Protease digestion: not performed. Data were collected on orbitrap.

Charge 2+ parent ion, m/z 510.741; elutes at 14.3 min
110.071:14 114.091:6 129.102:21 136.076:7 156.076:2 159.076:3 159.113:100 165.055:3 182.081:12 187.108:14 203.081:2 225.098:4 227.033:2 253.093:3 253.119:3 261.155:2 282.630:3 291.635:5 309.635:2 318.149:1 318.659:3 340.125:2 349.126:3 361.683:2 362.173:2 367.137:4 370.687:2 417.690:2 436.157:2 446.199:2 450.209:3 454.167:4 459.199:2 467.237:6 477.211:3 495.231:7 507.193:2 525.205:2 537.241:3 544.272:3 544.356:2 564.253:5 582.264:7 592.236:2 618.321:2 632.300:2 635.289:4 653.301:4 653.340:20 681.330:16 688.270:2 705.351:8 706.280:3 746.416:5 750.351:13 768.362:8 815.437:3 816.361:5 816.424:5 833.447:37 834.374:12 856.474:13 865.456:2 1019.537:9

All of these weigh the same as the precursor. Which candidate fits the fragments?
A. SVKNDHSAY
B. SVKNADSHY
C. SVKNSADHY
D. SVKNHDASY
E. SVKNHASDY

Final answer: A, SVKNDHSAY. For the b and y ions, the match counts are 11 for A, 6 for B, 6 for C, 7 for D and 6 for E.

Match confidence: very strong, 99%
Labelled peaks: 110.07 immonium H | 136.08 immonium Y | 159.08 int. SA | 159.11 a2 | 182.08 y1 | 187.11 b2 | 225.10 int. HS | 253.09 int. DH | 253.12 y2 | 340.13 int. DHS | 367.14 int. NDH | 417.69 y7 2+ | 454.17 int. NDHS | 459.20 y4-H2O | 477.21 y4 | 495.23 int. KNDH | 544.27 b5 | 592.24 y5 | 653.34 a6 | 681.33 b6 | 688.27 y6-H2O | 706.28 y6 | 750.35 b7-H2O | 768.36 b7 | 816.36 y7-H2O | 834.37 y7
Looks chimeric with: SVSSDRIQK (2+, m/z 510.28): 544.36 y4 | 632.30 b6 | 746.42 y6 | 833.45 y7